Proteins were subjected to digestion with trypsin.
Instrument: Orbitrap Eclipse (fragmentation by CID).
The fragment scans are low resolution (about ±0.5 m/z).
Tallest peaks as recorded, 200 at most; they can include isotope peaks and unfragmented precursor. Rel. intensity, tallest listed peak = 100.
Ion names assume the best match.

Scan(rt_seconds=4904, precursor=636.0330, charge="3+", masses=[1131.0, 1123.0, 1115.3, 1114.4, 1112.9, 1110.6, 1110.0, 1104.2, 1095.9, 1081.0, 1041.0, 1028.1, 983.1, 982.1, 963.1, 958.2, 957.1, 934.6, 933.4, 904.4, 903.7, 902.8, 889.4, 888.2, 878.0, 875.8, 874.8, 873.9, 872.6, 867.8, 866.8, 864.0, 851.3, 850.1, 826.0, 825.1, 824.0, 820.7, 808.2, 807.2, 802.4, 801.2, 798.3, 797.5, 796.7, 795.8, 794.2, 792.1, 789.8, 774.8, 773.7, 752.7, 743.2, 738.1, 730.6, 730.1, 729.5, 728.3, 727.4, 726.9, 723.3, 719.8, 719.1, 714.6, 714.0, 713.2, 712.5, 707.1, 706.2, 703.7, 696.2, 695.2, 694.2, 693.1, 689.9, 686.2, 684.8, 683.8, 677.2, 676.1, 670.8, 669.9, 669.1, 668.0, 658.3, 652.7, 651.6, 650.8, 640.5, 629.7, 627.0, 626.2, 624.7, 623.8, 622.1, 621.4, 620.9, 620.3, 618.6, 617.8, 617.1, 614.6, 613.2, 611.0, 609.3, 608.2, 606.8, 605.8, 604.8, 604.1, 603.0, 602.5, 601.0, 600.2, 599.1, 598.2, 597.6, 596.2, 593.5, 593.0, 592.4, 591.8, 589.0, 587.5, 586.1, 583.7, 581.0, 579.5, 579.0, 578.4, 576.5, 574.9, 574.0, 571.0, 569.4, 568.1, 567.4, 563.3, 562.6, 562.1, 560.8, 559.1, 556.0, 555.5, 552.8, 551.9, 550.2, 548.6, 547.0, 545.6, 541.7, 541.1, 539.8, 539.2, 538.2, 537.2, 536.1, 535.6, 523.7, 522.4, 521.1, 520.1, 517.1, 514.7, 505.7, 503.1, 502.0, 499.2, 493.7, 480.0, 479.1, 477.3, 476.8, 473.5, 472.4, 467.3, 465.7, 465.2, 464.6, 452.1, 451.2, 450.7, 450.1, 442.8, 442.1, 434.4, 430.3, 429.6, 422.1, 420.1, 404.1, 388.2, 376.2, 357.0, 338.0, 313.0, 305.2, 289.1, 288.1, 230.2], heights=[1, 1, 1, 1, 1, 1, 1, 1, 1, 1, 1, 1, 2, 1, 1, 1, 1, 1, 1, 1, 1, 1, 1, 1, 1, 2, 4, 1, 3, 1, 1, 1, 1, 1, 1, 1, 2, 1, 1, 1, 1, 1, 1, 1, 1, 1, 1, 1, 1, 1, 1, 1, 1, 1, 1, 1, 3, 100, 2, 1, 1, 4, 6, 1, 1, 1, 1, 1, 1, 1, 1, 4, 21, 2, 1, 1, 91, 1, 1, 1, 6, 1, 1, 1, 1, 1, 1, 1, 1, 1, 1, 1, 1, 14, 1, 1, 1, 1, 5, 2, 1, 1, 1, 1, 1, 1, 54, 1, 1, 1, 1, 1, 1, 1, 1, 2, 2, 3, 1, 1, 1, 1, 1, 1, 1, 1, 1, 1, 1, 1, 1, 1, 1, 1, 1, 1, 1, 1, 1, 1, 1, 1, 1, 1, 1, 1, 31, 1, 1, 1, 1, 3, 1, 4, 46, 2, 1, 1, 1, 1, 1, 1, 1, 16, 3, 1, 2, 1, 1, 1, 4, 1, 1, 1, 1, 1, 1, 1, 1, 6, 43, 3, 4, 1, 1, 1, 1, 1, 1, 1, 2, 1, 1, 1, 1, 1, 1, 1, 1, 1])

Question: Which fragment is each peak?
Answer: 451.2 = y1 +K(tmtpro); 538.2 = y2 +S; 694.2 = y4 +GV; 404.1 = y5++ +L; 479.1 = b6++; 514.7 = b7++ +A; 550.2 = b8++ +A; 606.8 = b9++ +L; 684.8 = b11++ +GV; 728.3 = b12++ +S; 505.7 = b7-H2O++; 541.1 = b8-H2O++; 452.1 = y1 iso1; 539.2 = y2 iso1; 695.2 = y4 iso1

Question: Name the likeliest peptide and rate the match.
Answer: (tmtpro)-HTGEEVAALGVSK(tmtpro) - secure

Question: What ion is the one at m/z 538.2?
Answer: The annotation at m/z 538.2 is y2, which stands for the last 2 residues (SK), charge 1+.